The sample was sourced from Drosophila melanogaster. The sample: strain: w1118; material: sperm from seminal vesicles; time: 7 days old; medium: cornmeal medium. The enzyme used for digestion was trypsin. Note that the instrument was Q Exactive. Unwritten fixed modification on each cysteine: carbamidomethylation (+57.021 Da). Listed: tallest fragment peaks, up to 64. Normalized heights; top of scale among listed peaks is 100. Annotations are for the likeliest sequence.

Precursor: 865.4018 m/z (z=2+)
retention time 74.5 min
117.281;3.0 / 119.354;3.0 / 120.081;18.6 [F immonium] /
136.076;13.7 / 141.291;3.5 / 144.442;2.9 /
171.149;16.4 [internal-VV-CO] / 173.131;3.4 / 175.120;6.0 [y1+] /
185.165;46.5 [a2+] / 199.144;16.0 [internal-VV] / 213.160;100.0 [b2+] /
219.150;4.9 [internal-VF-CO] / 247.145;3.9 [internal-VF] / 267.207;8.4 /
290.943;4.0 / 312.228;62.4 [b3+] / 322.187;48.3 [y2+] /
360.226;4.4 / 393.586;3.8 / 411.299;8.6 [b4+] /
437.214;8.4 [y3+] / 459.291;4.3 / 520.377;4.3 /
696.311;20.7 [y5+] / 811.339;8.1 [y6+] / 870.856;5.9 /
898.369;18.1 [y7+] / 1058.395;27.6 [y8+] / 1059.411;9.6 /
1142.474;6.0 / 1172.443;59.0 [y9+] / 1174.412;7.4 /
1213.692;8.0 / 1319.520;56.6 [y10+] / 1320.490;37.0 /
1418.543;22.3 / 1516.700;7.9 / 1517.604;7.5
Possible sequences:
* LVVVFNCSDQMDFR	near certain, 99%
PTMs: only the fixed ones
Chemical formula: C75H116N20O23S2
Precursor error: -4.2 ppm
Bond coverage: 11 of 13
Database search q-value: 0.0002